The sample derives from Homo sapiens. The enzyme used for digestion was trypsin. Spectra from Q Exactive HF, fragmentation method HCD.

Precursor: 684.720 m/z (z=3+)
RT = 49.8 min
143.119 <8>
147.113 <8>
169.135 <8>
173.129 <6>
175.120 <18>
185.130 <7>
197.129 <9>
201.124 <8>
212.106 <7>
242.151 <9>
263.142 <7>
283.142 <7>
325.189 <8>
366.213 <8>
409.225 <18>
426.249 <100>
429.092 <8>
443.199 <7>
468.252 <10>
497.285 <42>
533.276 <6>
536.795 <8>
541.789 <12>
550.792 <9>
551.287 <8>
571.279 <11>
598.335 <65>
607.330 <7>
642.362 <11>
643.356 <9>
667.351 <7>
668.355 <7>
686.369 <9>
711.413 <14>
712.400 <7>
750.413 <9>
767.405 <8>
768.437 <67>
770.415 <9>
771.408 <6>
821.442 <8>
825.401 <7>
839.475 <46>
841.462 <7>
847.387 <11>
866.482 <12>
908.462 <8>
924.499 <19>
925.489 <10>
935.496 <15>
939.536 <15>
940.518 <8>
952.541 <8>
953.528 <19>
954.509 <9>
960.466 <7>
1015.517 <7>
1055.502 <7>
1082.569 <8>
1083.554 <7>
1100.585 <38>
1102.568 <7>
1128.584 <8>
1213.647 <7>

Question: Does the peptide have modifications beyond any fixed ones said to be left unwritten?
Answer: Nope.

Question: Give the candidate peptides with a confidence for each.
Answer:
1) SGPNSKPVVSFIAGLTAPPGR (99%)

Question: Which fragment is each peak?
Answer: internal-PV-CO at 169.135, y1 at 175.120, internal-IA at 185.130, internal-PV at 197.129, internal-IAG at 242.151, y4-NH3 at 409.225, y4 at 426.249, b10-H2O^2 at 468.252, y5 at 497.285, b11-H2O^2 at 541.789, b11^2 at 550.792, b6 at 571.279, y6 at 598.335, b12^2 at 607.330, y13^2 at 643.356, y7 at 711.413, y8-H2O at 750.413, b8 at 767.405, y8 at 768.437, y9 at 839.475, b9 at 866.482, b10-H2O at 935.496, y10 at 952.541, b11-H2O at 1082.569, b11-NH3 at 1083.554, b11 at 1100.585, b12 at 1213.647

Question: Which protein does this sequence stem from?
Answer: Succinate--CoA ligase [ADP/GDP-forming] subunit alpha, mitochondrial (SUCLG1, P53597), residues 275 to 295.

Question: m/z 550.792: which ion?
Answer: The peak at m/z 550.792 comes from b11^2, that is, the first 11 residues (SGPNSKPVVSF), charge 2+.

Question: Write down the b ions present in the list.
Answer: b6, b8, b9, b11 and b12.

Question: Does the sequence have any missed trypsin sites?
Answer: No missed sites.